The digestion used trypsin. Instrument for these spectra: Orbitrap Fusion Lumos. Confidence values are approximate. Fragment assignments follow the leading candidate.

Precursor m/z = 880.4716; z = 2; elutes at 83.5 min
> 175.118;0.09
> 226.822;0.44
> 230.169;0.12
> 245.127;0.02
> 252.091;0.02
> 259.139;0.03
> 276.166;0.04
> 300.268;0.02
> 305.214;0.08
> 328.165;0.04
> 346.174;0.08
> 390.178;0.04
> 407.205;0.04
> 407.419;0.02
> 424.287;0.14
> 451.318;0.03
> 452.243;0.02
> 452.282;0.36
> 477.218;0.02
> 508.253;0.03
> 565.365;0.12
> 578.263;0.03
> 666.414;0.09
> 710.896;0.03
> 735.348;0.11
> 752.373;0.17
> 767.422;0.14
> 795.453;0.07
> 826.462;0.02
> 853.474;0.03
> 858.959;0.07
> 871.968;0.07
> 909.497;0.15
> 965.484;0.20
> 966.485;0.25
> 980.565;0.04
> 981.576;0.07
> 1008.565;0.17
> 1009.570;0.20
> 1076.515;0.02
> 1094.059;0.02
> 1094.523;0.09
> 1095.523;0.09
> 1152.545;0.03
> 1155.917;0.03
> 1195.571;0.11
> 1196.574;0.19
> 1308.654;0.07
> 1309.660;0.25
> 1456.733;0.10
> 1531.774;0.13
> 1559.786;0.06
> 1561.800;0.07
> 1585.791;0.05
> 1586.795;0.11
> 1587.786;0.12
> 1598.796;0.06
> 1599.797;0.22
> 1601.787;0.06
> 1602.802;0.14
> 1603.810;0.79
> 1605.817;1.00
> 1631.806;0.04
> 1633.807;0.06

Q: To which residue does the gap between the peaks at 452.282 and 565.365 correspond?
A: The spacing of 113.083 matches leucine or isoleucine (L/I), whose residue mass is 113.084.

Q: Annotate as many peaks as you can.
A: 175.118 (y(1)+), 276.166 (y(2)+), 407.205 (y(3)+), 508.253 (y(4)+), 752.373 (y(6)+), 965.484 (y(9)+), 1094.523 (y(10)+), 1195.571 (y(11)+), 1308.654 (y(12)+), 452.282 (b(1)+), 565.365 (b(2)+), 666.414 (b(3)+), 795.453 (b(4)+), 909.497 (b(6)+), 1008.565 (b(7)+), 259.139 (y(2)-NH3+), 390.178 (y(3)-NH3+), 735.348 (y(6)-NH3+), 1076.515 (y(10)-H2O+), 424.287 (a(1)+), 980.565 (a(7)+), 328.165 (PFT-H2O internal), 346.174 (PFT internal), 477.218 (PFTM internal), 578.263 (PFTMT internal), 305.214 (cleaved tag), 1009.570 (b(7)+ iso1), 1095.523 (y(10)+ iso1)

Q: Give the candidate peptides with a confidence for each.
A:
#1 [TMTpro]-FLTEGGVPFTMTR (0.99)

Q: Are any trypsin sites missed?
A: None present.

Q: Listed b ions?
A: b1, b2, b3, b4, b6 and b7.

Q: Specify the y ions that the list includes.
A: y1, y2, y3, y4, y6, y9, y10, y11 and y12.

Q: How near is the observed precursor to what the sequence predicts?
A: The calculated value is m/z 880.4722, and the resulting error is -0.7 ppm.